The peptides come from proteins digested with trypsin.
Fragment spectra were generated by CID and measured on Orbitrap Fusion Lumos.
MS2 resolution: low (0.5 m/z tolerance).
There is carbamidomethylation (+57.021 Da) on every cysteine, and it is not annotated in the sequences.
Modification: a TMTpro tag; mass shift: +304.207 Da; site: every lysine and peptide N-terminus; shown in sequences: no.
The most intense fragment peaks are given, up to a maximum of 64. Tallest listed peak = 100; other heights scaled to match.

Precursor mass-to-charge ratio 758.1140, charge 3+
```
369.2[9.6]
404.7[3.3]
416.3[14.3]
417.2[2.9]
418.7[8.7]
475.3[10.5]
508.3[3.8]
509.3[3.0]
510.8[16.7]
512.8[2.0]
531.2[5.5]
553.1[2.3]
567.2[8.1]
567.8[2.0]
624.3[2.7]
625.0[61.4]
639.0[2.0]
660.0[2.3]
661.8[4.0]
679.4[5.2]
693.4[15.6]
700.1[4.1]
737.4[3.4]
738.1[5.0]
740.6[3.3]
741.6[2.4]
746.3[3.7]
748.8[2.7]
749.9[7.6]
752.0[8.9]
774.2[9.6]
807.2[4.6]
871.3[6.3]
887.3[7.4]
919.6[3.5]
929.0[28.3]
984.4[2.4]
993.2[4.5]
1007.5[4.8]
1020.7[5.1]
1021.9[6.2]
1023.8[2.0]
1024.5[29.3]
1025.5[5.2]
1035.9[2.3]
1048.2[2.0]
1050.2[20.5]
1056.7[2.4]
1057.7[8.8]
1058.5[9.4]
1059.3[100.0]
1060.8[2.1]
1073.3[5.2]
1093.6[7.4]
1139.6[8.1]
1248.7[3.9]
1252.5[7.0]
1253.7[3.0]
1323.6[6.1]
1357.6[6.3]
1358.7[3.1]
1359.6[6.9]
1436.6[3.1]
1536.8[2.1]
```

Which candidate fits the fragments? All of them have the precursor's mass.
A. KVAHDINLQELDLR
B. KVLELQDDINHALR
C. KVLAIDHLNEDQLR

KVLAIDHLNEDQLR, option C. Tally of matched b and y ions: 6 for A, 8 for B and 26 for C.

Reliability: near certain
Peak annotations: {"416.3": "y3", "531.2": "y4", "774.2": "y6", "887.3": "y7", "1024.5": "y8", "1139.6": "y9", "1252.5": "y10", "1323.6": "y11", "1436.6": "y12", "737.4": "b1", "369.2": "b1++", "418.7": "b2++", "475.3": "b3++", "1020.7": "b4", "510.8": "b4++", "567.2": "b5++", "1248.7": "b6", "625.0": "b6++", "693.4": "b7++", "749.9": "b8++", "807.2": "b9++", "929.0": "b11++", "993.2": "b12++", "752.0": "prec-H2O+++", "417.2": "y3 M+1", "1025.5": "y8 M+1", "1253.7": "y10 M+1"}